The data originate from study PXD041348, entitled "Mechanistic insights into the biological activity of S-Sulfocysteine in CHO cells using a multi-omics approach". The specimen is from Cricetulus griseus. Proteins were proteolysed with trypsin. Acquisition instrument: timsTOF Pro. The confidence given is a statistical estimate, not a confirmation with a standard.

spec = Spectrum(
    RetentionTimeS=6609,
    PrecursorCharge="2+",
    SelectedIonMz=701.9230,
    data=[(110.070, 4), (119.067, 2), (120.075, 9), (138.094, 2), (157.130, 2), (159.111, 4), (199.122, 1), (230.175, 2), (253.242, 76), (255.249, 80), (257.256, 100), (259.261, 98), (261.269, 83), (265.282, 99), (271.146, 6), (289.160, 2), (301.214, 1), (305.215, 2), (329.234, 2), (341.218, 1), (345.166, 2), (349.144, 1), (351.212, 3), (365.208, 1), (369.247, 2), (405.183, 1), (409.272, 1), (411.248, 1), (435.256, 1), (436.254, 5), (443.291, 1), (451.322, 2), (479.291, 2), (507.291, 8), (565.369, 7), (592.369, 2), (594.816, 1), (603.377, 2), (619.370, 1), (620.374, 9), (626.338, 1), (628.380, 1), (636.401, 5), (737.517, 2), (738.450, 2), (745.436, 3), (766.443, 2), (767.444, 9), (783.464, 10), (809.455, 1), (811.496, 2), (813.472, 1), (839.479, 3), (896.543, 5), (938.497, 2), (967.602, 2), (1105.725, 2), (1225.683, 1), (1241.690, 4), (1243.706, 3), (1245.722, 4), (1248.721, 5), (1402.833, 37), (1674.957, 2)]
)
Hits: {"(tmtpro)-MALFAGGK(tmtpro)": "good"}
Chemical formula: C52[13C]14H109N11[15N]4O15S
Monoisotopic mass: 1401.8299 Da
Precursor error: +1.1 ppm
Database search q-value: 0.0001
Peak identities:
1402.833	precursor
783.464	y5
620.374	b3
767.444	b4
507.291	b2
565.369	y3
896.543	y6
436.254	b1
636.401	y4
967.602	y7
479.291	a2
766.443	y5-NH3
451.322	y1
305.215	whole tag
619.370	y4-NH3